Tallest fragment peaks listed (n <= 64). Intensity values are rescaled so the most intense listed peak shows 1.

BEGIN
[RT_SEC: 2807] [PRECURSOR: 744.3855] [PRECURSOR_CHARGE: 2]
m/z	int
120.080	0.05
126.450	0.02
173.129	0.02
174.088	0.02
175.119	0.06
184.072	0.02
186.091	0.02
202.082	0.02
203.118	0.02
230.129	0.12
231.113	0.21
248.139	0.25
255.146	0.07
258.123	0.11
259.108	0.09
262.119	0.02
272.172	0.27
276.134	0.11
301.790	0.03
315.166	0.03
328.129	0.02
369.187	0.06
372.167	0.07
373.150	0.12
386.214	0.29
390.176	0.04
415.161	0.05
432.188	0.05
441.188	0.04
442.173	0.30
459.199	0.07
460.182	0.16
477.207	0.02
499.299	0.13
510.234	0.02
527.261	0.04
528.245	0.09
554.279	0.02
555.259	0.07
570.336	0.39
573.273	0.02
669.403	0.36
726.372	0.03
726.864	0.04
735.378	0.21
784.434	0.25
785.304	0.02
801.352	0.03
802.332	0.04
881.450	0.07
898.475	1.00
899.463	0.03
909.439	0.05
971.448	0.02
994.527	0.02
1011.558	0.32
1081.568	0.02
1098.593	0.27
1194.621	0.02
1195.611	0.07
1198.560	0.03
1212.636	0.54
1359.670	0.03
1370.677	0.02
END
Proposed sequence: QFNSINDVAINPR, near certain
Modifications: none
Chemical formula: C64H102N20O21
From protein: SMP-30/Gluconolactonase/LRE-like region domain-containing protein (SMACR_06848, A0A8S8ZPJ0)
Protein's organism: Sordaria macrospora
Observed mass: 1486.756 Da
Peak identities: imm F at 120.080, int(NS-CO) at 174.088, y1 at 175.119, int(NS-H2O) at 184.072, int(NS) at 202.082, a2 at 248.139, y2-NH3 at 255.146, b2-H2O at 258.123, b2-NH3 at 259.108, int(FN) at 262.119, y2 at 272.172, b2 at 276.134, int(NSI) at 315.166, y3-NH3 at 369.187, b3-H2O at 372.167, b3-NH3 at 373.150, y3 at 386.214, b3 at 390.176, b4-H2O at 459.199, b4-NH3 at 460.182, b4 at 477.207, y4 at 499.299, y5 at 570.336, y6 at 669.403, p-H2O 2+ at 735.378, y7 at 784.434, b7-H2O at 801.352, b7-NH3 at 802.332, y8-NH3 at 881.450, y8 at 898.475, y9-NH3 at 994.527, y9 at 1011.558, y10-NH3 at 1081.568, y10 at 1098.593, y11-H2O at 1194.621, y11-NH3 at 1195.611, y11 at 1212.636

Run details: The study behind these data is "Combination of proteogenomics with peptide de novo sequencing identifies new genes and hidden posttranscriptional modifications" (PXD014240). The sample derives from Sordaria macrospora. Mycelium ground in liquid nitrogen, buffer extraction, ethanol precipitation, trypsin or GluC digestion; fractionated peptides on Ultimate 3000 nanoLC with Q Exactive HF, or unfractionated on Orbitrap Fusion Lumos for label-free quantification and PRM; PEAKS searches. Sample conditions: strain: R19027 (wild type); genotype: wild type; genome: PRJNA391581; material: mycelium; time: 7 days; medium: BMM liquid medium; method: trypsin digestion, pH 8. The digestion used trypsin.